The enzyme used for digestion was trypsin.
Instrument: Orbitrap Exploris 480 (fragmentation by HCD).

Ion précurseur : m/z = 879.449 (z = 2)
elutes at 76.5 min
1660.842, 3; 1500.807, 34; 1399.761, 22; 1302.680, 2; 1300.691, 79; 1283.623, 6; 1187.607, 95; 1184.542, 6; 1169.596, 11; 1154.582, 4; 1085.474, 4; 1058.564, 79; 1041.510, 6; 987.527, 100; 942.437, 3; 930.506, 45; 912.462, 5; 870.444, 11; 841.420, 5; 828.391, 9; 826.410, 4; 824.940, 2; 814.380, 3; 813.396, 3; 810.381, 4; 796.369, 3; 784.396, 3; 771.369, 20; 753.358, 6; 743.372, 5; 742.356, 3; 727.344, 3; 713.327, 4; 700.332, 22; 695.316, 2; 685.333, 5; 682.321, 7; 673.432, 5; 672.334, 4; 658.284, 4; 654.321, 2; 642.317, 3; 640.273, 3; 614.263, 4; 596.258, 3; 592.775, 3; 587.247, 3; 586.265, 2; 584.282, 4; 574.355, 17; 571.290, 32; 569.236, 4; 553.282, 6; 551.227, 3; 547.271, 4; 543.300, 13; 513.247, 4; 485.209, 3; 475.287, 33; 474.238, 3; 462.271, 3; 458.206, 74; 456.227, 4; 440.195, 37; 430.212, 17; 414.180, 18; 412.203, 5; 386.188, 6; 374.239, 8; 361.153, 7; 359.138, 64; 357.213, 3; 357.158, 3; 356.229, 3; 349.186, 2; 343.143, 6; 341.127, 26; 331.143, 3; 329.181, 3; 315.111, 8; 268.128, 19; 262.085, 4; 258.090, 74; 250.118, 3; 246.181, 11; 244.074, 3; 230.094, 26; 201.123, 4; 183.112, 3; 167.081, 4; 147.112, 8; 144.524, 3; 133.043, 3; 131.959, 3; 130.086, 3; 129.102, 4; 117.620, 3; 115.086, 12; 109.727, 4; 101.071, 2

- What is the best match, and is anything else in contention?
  {"PC(cam)TVIEAGPC(cam)VVTQVK": "99%"}

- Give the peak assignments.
  y1	147.11
y2	246.18
y3	374.24
y4	475.29
y5	574.36
y8	930.51
y9	987.53
y10	1058.56
y11	1187.61
y12	1300.69
y13	1399.76
y14	1500.81
y15	1660.84
b2	258.09
b3	359.14
b4	458.21
b5	571.29
b6	700.33
b7	771.37
b8	828.39
b10	1085.47
b11	1184.54
y1-H2O	129.10
y1-NH3	130.09
y3-H2O	356.23
y3-NH3	357.21
y11-H2O	1169.60
b3-H2O	341.13
b4-H2O	440.20
b5-H2O	553.28
b6-H2O	682.32
b7-H2O	753.36
b8-H2O	810.38
a2	230.09
a3	331.14
a4	430.21
a6	672.33
a7	743.37
precursor-H2O 2+	870.44
TV-H2O internal	183.11
TV internal	201.12
C(cam)T-H2O internal	244.07
C(cam)T internal	262.09
GPC(cam) internal	315.11
VTQ internal	329.18
C(cam)TV-H2O internal	343.14
PC(cam)V internal	357.16
C(cam)TV internal	361.15
GPC(cam)V internal	414.18
PC(cam)VV internal	456.23
C(cam)TVI internal	474.24
PC(cam)VVTQ internal	685.33
imm(Q)	101.07
imm(C(cam))	133.04

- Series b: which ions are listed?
  b2, b3, b4, b5, b6, b7, b8, b10 and b11.

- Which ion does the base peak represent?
  The peak at m/z 987.527 comes from y9, that is, the last 9 residues (GPCVVTQVK), charge 1+.

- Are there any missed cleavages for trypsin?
  Missed sites: 0.